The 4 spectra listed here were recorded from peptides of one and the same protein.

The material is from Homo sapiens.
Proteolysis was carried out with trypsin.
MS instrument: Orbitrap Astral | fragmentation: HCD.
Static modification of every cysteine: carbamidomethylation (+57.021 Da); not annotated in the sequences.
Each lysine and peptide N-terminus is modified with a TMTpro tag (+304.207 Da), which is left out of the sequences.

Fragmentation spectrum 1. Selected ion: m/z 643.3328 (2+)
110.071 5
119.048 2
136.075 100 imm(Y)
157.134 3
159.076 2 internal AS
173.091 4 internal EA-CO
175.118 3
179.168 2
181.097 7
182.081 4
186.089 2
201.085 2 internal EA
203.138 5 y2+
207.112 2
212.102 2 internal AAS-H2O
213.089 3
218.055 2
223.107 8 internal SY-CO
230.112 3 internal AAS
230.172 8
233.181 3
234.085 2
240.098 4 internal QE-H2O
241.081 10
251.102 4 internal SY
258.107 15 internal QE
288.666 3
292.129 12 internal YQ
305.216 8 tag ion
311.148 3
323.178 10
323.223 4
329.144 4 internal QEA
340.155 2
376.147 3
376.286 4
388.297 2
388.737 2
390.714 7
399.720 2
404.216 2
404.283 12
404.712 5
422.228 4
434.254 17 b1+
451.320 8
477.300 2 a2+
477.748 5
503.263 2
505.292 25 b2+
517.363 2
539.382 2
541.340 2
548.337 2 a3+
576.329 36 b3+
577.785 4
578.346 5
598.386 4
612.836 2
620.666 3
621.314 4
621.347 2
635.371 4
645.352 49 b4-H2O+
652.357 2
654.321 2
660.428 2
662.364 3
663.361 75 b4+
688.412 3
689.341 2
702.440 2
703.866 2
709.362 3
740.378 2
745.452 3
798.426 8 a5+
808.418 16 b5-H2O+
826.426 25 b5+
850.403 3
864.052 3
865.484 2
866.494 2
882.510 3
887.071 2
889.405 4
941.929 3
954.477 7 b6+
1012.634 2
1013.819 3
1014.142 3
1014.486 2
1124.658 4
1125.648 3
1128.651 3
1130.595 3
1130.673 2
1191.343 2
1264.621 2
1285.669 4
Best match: EAASYQEAL (0.99)

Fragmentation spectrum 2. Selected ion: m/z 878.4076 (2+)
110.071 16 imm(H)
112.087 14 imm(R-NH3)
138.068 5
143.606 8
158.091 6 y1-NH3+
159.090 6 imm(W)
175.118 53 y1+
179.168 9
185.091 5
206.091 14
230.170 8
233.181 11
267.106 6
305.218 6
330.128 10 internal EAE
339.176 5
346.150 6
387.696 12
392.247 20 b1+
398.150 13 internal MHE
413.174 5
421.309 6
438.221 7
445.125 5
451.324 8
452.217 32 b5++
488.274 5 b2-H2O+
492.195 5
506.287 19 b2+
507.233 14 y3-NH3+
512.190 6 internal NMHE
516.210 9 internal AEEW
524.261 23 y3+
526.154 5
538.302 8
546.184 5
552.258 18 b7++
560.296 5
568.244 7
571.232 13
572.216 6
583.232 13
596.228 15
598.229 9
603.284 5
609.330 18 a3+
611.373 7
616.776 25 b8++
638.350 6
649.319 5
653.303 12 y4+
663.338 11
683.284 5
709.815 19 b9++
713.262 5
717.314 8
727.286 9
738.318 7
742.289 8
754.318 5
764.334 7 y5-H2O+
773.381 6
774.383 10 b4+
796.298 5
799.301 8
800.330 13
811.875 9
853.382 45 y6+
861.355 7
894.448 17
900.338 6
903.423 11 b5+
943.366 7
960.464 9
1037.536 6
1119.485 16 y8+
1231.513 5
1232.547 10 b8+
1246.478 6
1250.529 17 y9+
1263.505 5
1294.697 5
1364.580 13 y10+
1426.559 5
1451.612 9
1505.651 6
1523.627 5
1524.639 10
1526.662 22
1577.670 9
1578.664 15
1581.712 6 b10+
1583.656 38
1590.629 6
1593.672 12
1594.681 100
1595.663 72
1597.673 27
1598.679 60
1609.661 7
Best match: SNMHEAEEWYR (0.99)

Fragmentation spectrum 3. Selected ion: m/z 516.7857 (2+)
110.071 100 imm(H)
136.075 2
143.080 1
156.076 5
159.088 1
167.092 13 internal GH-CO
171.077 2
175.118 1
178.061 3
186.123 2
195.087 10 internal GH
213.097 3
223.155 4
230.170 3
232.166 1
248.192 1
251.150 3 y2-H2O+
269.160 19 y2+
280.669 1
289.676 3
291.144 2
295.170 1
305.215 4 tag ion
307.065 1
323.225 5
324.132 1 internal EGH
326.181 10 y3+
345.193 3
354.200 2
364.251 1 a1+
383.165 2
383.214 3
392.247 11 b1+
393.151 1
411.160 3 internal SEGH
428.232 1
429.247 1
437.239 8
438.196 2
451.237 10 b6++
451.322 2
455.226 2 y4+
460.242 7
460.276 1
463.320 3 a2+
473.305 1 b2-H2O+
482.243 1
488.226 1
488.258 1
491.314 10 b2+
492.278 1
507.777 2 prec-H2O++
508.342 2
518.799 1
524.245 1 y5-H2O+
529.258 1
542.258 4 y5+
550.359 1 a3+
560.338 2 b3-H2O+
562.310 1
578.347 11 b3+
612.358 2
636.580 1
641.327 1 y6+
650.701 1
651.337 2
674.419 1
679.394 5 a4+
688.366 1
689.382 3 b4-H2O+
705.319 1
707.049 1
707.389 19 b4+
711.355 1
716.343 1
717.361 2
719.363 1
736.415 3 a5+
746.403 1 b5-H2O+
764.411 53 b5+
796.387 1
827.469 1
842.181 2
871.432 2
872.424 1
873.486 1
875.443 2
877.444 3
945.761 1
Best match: SVSEGHL (0.99)

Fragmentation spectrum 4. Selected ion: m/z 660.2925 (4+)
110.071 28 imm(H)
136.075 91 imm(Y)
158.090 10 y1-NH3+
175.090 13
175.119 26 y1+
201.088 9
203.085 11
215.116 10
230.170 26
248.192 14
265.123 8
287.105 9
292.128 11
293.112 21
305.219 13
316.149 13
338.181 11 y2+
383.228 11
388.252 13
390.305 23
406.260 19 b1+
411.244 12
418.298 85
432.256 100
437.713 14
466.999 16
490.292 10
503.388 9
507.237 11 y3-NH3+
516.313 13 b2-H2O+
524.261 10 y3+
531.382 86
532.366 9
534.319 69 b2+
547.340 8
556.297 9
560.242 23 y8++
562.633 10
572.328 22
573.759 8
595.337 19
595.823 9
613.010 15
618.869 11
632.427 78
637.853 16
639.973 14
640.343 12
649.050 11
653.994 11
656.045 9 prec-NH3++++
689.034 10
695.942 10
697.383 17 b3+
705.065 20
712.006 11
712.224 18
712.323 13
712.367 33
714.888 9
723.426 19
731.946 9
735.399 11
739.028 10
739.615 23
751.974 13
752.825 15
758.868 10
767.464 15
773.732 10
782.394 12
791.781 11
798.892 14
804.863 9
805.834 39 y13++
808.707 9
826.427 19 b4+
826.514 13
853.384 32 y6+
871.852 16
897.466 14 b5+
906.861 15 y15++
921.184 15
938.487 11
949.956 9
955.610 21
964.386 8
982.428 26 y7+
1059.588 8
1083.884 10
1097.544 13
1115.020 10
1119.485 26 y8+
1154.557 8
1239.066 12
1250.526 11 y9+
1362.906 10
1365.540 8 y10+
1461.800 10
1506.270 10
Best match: TQYEAMASSN[+0.9840]MHEAEEWYR (0.95)

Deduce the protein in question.
Glial fibrillary acidic protein (GFAP, P14136).

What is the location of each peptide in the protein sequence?
TQYEAMASSNMHEAEEWYR (240-258), SNMHEAEEWYR (248-258), EAASYQEAL (320-328), SVSEGHL (398-404).

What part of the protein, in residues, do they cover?
Together they cover 35 out of 432 residues (8%).